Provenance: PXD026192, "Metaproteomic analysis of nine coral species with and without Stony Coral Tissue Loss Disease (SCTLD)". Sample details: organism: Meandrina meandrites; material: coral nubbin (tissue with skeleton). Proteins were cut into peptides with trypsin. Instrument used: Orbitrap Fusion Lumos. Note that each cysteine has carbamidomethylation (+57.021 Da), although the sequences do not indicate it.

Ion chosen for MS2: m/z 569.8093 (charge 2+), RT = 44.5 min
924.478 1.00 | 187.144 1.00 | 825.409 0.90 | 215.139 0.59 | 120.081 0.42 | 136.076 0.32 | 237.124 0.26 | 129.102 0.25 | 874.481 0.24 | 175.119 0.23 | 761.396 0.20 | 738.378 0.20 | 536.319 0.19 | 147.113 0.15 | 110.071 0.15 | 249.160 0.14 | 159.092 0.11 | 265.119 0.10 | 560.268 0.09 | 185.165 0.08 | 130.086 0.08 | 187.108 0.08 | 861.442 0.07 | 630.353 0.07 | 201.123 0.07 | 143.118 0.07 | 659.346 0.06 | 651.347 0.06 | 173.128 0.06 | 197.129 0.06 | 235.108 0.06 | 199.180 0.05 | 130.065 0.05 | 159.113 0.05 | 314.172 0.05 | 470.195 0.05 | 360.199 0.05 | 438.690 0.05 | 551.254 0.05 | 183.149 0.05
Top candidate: TLVSSDLFTR [0.99]
Theoretical neutral mass: 1137.6030 Da
Explained intensity: 61%
Bonds covered: 6 of 9
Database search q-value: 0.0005
Neutral mass: 1137.604 Da
Residues the ladder does not order: T1-L2, L7-T9
Matched peaks:
F immonium	120.081
internal-VS-CO	159.113
y1	175.119
internal-VS	187.108
a2	187.144
b2-H2O	197.129
b2	215.139
y4	536.319
y5	651.347
y6	738.378
y7	825.409
y8	924.478